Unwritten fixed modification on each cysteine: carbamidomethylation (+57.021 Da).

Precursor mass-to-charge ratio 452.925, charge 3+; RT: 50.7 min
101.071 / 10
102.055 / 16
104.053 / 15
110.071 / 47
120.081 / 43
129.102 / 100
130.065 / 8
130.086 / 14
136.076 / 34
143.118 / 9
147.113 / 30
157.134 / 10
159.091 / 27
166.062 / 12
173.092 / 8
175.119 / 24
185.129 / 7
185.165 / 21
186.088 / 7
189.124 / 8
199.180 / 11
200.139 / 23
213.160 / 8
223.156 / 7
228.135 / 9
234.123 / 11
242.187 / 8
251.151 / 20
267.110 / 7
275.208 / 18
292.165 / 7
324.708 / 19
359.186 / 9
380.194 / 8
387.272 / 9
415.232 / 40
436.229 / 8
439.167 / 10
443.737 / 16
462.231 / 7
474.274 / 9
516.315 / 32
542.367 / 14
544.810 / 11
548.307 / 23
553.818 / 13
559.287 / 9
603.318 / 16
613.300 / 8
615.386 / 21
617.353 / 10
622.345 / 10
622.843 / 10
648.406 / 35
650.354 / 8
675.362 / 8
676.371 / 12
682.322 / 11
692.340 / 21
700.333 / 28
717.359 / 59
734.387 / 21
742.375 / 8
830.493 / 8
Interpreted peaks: 175.12 y1, 387.27 y3, 516.32 y4, 615.39 y5, 553.82 y9^2+, 622.35 y10^2+, 415.23 y10^3+, 251.15 b2, 380.19 b3, 544.81 y9-H2O^2+, 223.16 a2, 102.06 Imm-E, 110.07 Imm-H, 120.08 Imm-F, 622.84 y10^2+ 13C
Likeliest peptide: LHEFSKVELVR [99%]
PTMs: none
Molecular formula: C62H101N17O17
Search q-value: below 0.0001
Neutral mass: 1355.753 Da
Order taken from the database: F4-K6, L9-V10

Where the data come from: Enzyme used for proteolysis: trypsin. Mass spectrometer: Orbitrap Exploris 480. Fragmentation method: HCD.